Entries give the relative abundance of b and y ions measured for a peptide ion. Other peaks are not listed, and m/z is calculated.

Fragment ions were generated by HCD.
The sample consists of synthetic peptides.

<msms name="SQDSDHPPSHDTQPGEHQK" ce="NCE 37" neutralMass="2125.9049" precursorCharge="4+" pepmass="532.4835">
<ms2>
<Peak mz="147.113" intensity="5" ion="y(1)+"/>
<Peak mz="216.098" intensity="28" ion="b(2)+"/>
<Peak mz="275.171" intensity="9" ion="y(2)+"/>
<Peak mz="331.125" intensity="4" ion="b(3)+"/>
<Peak mz="348.177" intensity="23" ion="y(6)++"/>
<Peak mz="412.230" intensity="16" ion="y(3)+"/>
<Peak mz="486.564" intensity="2" ion="y(13)+++"/>
<Peak mz="541.273" intensity="4" ion="y(4)+"/>
<Peak mz="544.723" intensity="5" ion="b(10)++"/>
<Peak mz="588.773" intensity="4" ion="y(10)++"/>
<Peak mz="598.294" intensity="13" ion="y(5)+"/>
<Peak mz="602.237" intensity="6" ion="b(11)++"/>
<Peak mz="637.945" intensity="3" ion="y(17)+++"/>
<Peak mz="652.761" intensity="2" ion="b(12)++"/>
<Peak mz="670.243" intensity="6" ion="b(6)+"/>
<Peak mz="680.816" intensity="6" ion="y(12)++"/>
<Peak mz="695.347" intensity="100" ion="y(6)+"/>
<Peak mz="729.342" intensity="30" ion="y(13)++"/>
<Peak mz="924.453" intensity="7" ion="y(8)+"/>
<Peak mz="1039.480" intensity="5" ion="y(9)+"/>
</ms2>
</msms>

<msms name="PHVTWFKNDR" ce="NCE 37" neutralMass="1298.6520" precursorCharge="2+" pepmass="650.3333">
<ms2>
<Peak mz="175.119" intensity="28" ion="y(1)+"/>
<Peak mz="235.119" intensity="100" ion="b(2)+"/>
<Peak mz="290.146" intensity="1" ion="y(2)+"/>
<Peak mz="334.187" intensity="8" ion="b(3)+"/>
<Peak mz="404.189" intensity="5" ion="y(3)+"/>
<Peak mz="433.219" intensity="2" ion="y(6)++"/>
<Peak mz="435.235" intensity="1" ion="b(4)+"/>
<Peak mz="483.743" intensity="1" ion="y(7)++"/>
<Peak mz="532.284" intensity="6" ion="y(4)+"/>
<Peak mz="601.807" intensity="7" ion="y(9)++"/>
<Peak mz="679.352" intensity="13" ion="y(5)+"/>
<Peak mz="865.432" intensity="17" ion="y(6)+"/>
<Peak mz="966.479" intensity="56" ion="y(7)+"/>
<Peak mz="1065.548" intensity="41" ion="y(8)+"/>
<Peak mz="1202.607" intensity="3" ion="y(9)+"/>
</ms2>
</msms>

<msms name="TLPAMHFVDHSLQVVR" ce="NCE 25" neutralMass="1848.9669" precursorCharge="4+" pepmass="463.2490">
<ms2>
<Peak mz="175.119" intensity="1" ion="y(1)+"/>
<Peak mz="215.139" intensity="17" ion="b(2)+"/>
<Peak mz="274.187" intensity="1" ion="y(2)+"/>
<Peak mz="373.256" intensity="4" ion="y(3)+"/>
<Peak mz="419.748" intensity="4" ion="y(7)++"/>
<Peak mz="446.242" intensity="2" ion="y(11)+++"/>
<Peak mz="477.262" intensity="1" ion="y(8)++"/>
<Peak mz="489.922" intensity="3" ion="y(12)+++"/>
<Peak mz="501.314" intensity="8" ion="y(4)+"/>
<Peak mz="513.601" intensity="5" ion="y(13)+++"/>
<Peak mz="514.269" intensity="3" ion="b(5)+"/>
<Peak mz="526.796" intensity="2" ion="y(9)++"/>
<Peak mz="545.952" intensity="100" ion="y(14)+++"/>
<Peak mz="583.647" intensity="1" ion="y(15)+++"/>
<Peak mz="600.330" intensity="6" ion="y(10)++"/>
<Peak mz="614.398" intensity="6" ion="y(5)+"/>
<Peak mz="668.860" intensity="9" ion="y(11)++"/>
<Peak mz="701.430" intensity="7" ion="y(6)+"/>
<Peak mz="734.380" intensity="9" ion="y(12)++"/>
<Peak mz="769.898" intensity="8" ion="y(13)++"/>
<Peak mz="838.489" intensity="1" ion="y(7)+"/>
<Peak mz="953.516" intensity="2" ion="y(8)+"/>
<Peak mz="1052.585" intensity="1" ion="y(9)+"/>
</ms2>
</msms>

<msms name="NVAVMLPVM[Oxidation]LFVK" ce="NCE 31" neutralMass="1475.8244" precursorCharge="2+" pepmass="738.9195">
<ms2>
<Peak mz="147.113" intensity="5" ion="y(1)+"/>
<Peak mz="214.119" intensity="98" ion="b(2)+"/>
<Peak mz="246.181" intensity="3" ion="y(2)+"/>
<Peak mz="285.156" intensity="100" ion="b(3)+"/>
<Peak mz="384.224" intensity="39" ion="b(4)+"/>
<Peak mz="393.250" intensity="10" ion="y(3)+"/>
<Peak mz="425.249" intensity="6" ion="y(7)++"/>
<Peak mz="481.791" intensity="2" ion="y(8)++"/>
<Peak mz="506.334" intensity="8" ion="y(4)+"/>
<Peak mz="515.265" intensity="9" ion="b(5)+"/>
<Peak mz="628.349" intensity="5" ion="b(6)+"/>
<Peak mz="653.369" intensity="8" ion="y(5)+"/>
<Peak mz="752.438" intensity="3" ion="y(6)+"/>
<Peak mz="849.490" intensity="82" ion="y(7)+"/>
<Peak mz="962.574" intensity="27" ion="y(8)+"/>
<Peak mz="1093.615" intensity="41" ion="y(9)+"/>
<Peak mz="1192.683" intensity="20" ion="y(10)+"/>
<Peak mz="1263.720" intensity="25" ion="y(11)+"/>
</ms2>
</msms>

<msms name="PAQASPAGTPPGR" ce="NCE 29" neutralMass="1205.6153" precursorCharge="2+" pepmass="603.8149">
<ms2>
<Peak mz="169.097" intensity="12" ion="b(2)+"/>
<Peak mz="297.156" intensity="34" ion="b(3)+"/>
<Peak mz="368.193" intensity="21" ion="b(4)+"/>
<Peak mz="426.246" intensity="26" ion="y(4)+"/>
<Peak mz="455.225" intensity="35" ion="b(5)+"/>
<Peak mz="519.770" intensity="5" ion="y(11)++"/>
<Peak mz="584.315" intensity="9" ion="y(6)+"/>
<Peak mz="752.405" intensity="100" ion="y(8)+"/>
<Peak mz="781.384" intensity="9" ion="b(9)+"/>
<Peak mz="839.437" intensity="36" ion="y(9)+"/>
<Peak mz="910.474" intensity="29" ion="y(10)+"/>
<Peak mz="1038.533" intensity="10" ion="y(11)+"/>
<Peak mz="1109.570" intensity="5" ion="y(12)+"/>
</ms2>
</msms>

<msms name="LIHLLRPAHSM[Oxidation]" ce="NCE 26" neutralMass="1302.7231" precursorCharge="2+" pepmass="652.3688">
<ms2>
<Peak mz="253.085" intensity="13" ion="y(2)+"/>
<Peak mz="364.234" intensity="31" ion="b(3)+"/>
<Peak mz="477.318" intensity="15" ion="b(4)+"/>
<Peak mz="539.285" intensity="100" ion="y(9)++"/>
<Peak mz="558.234" intensity="22" ion="y(5)+"/>
<Peak mz="746.504" intensity="15" ion="b(6)+"/>
<Peak mz="827.419" intensity="27" ion="y(7)+"/>
<Peak mz="1051.652" intensity="23" ion="b(9)+"/>
<Peak mz="1077.562" intensity="17" ion="y(9)+"/>
</ms2>
</msms>

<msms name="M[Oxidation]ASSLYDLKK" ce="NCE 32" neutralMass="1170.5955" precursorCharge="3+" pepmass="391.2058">
<ms2>
<Peak mz="147.113" intensity="54" ion="y(1)+"/>
<Peak mz="194.650" intensity="62" ion="y(3)++"/>
<Peak mz="219.080" intensity="49" ion="b(2)+"/>
<Peak mz="252.163" intensity="11" ion="y(4)++"/>
<Peak mz="275.208" intensity="75" ion="y(2)+"/>
<Peak mz="306.112" intensity="9" ion="b(3)+"/>
<Peak mz="333.695" intensity="28" ion="y(5)++"/>
<Peak mz="388.292" intensity="61" ion="y(3)+"/>
<Peak mz="390.237" intensity="10" ion="y(6)++"/>
<Peak mz="393.144" intensity="8" ion="b(4)+"/>
<Peak mz="433.753" intensity="6" ion="y(7)++"/>
<Peak mz="477.269" intensity="8" ion="y(8)++"/>
<Peak mz="503.319" intensity="100" ion="y(4)+"/>
<Peak mz="506.228" intensity="2" ion="b(5)+"/>
<Peak mz="666.382" intensity="60" ion="y(5)+"/>
<Peak mz="779.466" intensity="10" ion="y(6)+"/>
<Peak mz="866.498" intensity="8" ion="y(7)+"/>
<Peak mz="953.530" intensity="2" ion="y(8)+"/>
</ms2>
</msms>

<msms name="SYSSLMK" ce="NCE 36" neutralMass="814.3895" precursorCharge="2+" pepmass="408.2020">
<ms2>
<Peak mz="147.113" intensity="66" ion="y(1)+"/>
<Peak mz="251.103" intensity="18" ion="b(2)+"/>
<Peak mz="278.153" intensity="100" ion="y(2)+"/>
<Peak mz="338.135" intensity="4" ion="b(3)+"/>
<Peak mz="391.237" intensity="18" ion="y(3)+"/>
<Peak mz="478.269" intensity="17" ion="y(4)+"/>
<Peak mz="565.301" intensity="58" ion="y(5)+"/>
<Peak mz="728.365" intensity="4" ion="y(6)+"/>
</ms2>
</msms>

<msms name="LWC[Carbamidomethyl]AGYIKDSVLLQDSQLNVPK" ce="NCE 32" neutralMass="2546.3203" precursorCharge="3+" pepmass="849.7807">
<ms2>
<Peak mz="147.113" intensity="27" ion="y(1)+"/>
<Peak mz="244.166" intensity="100" ion="y(2)+"/>
<Peak mz="300.171" intensity="47" ion="b(2)+"/>
<Peak mz="343.234" intensity="12" ion="y(3)+"/>
<Peak mz="460.201" intensity="11" ion="b(3)+"/>
<Peak mz="570.361" intensity="17" ion="y(5)+"/>
<Peak mz="751.323" intensity="10" ion="b(6)+"/>
<Peak mz="785.452" intensity="28" ion="y(7)+"/>
<Peak mz="864.407" intensity="10" ion="b(7)+"/>
<Peak mz="900.479" intensity="33" ion="y(8)+"/>
<Peak mz="1028.537" intensity="24" ion="y(9)+"/>
<Peak mz="1107.529" intensity="13" ion="b(9)+"/>
<Peak mz="1254.705" intensity="14" ion="y(11)+"/>
<Peak mz="1293.630" intensity="13" ion="b(11)+"/>
</ms2>
</msms>

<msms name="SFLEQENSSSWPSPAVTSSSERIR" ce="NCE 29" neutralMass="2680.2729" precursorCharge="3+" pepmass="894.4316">
<ms2>
<Peak mz="175.119" intensity="28" ion="y(1)+"/>
<Peak mz="235.108" intensity="47" ion="b(2)+"/>
<Peak mz="348.192" intensity="20" ion="b(3)+"/>
<Peak mz="468.249" intensity="15" ion="y(8)++"/>
<Peak mz="601.828" intensity="25" ion="y(11)++"/>
<Peak mz="645.344" intensity="10" ion="y(12)++"/>
<Peak mz="693.870" intensity="100" ion="y(13)++"/>
<Peak mz="786.910" intensity="37" ion="y(14)++"/>
<Peak mz="830.426" intensity="55" ion="y(15)++"/>
<Peak mz="873.942" intensity="35" ion="y(16)++"/>
<Peak mz="917.458" intensity="44" ion="y(17)++"/>
<Peak mz="974.480" intensity="70" ion="y(18)++"/>
<Peak mz="1039.001" intensity="66" ion="y(19)++"/>
<Peak mz="1103.030" intensity="58" ion="y(20)++"/>
<Peak mz="1167.552" intensity="37" ion="y(21)++"/>
</ms2>
</msms>

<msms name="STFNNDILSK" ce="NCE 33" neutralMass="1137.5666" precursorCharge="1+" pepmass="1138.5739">
<ms2>
<Peak mz="147.113" intensity="7" ion="y(1)+"/>
<Peak mz="189.087" intensity="7" ion="b(2)+"/>
<Peak mz="234.145" intensity="40" ion="y(2)+"/>
<Peak mz="336.155" intensity="4" ion="b(3)+"/>
<Peak mz="347.229" intensity="43" ion="y(3)+"/>
<Peak mz="450.198" intensity="19" ion="b(4)+"/>
<Peak mz="460.313" intensity="55" ion="y(4)+"/>
<Peak mz="564.241" intensity="16" ion="b(5)+"/>
<Peak mz="575.340" intensity="31" ion="y(5)+"/>
<Peak mz="679.268" intensity="100" ion="b(6)+"/>
<Peak mz="689.383" intensity="30" ion="y(6)+"/>
<Peak mz="792.352" intensity="27" ion="b(7)+"/>
<Peak mz="803.426" intensity="22" ion="y(7)+"/>
<Peak mz="905.436" intensity="10" ion="b(8)+"/>
<Peak mz="950.494" intensity="19" ion="y(8)+"/>
</ms2>
</msms>

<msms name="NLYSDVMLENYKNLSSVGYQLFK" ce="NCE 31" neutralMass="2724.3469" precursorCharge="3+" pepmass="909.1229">
<ms2>
<Peak mz="147.113" intensity="14" ion="y(1)+"/>
<Peak mz="228.134" intensity="100" ion="b(2)+"/>
<Peak mz="294.181" intensity="43" ion="y(2)+"/>
<Peak mz="391.198" intensity="76" ion="b(3)+"/>
<Peak mz="407.265" intensity="19" ion="y(3)+"/>
<Peak mz="535.324" intensity="16" ion="y(4)+"/>
<Peak mz="755.409" intensity="60" ion="y(6)+"/>
<Peak mz="895.460" intensity="18" ion="y(15)++"/>
<Peak mz="941.509" intensity="34" ion="y(8)+"/>
<Peak mz="952.002" intensity="16" ion="y(16)++"/>
<Peak mz="1017.522" intensity="50" ion="y(17)++"/>
<Peak mz="1028.541" intensity="51" ion="y(9)+"/>
<Peak mz="1067.056" intensity="14" ion="y(18)++"/>
<Peak mz="1124.570" intensity="30" ion="y(19)++"/>
<Peak mz="1141.625" intensity="27" ion="y(10)+"/>
<Peak mz="1168.086" intensity="95" ion="y(20)++"/>
<Peak mz="1249.617" intensity="99" ion="y(21)++"/>
<Peak mz="1255.668" intensity="28" ion="y(11)+"/>
</ms2>
</msms>

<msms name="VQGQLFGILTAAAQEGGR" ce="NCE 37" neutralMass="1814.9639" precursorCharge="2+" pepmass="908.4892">
<ms2>
<Peak mz="175.119" intensity="17" ion="y(1)+"/>
<Peak mz="228.134" intensity="64" ion="b(2)+"/>
<Peak mz="232.140" intensity="3" ion="y(2)+"/>
<Peak mz="285.156" intensity="22" ion="b(3)+"/>
<Peak mz="289.162" intensity="36" ion="y(3)+"/>
<Peak mz="413.214" intensity="16" ion="b(4)+"/>
<Peak mz="418.204" intensity="8" ion="y(4)+"/>
<Peak mz="526.298" intensity="8" ion="b(5)+"/>
<Peak mz="546.263" intensity="8" ion="y(5)+"/>
<Peak mz="617.300" intensity="21" ion="y(6)+"/>
<Peak mz="688.337" intensity="29" ion="y(7)+"/>
<Peak mz="759.374" intensity="28" ion="y(8)+"/>
<Peak mz="860.422" intensity="60" ion="y(9)+"/>
<Peak mz="973.506" intensity="84" ion="y(10)+"/>
<Peak mz="1086.590" intensity="20" ion="y(11)+"/>
<Peak mz="1143.612" intensity="100" ion="y(12)+"/>
<Peak mz="1290.680" intensity="77" ion="y(13)+"/>
<Peak mz="1403.764" intensity="25" ion="y(14)+"/>
<Peak mz="1531.823" intensity="3" ion="y(15)+"/>
<Peak mz="1588.844" intensity="18" ion="y(16)+"/>
</ms2>
</msms>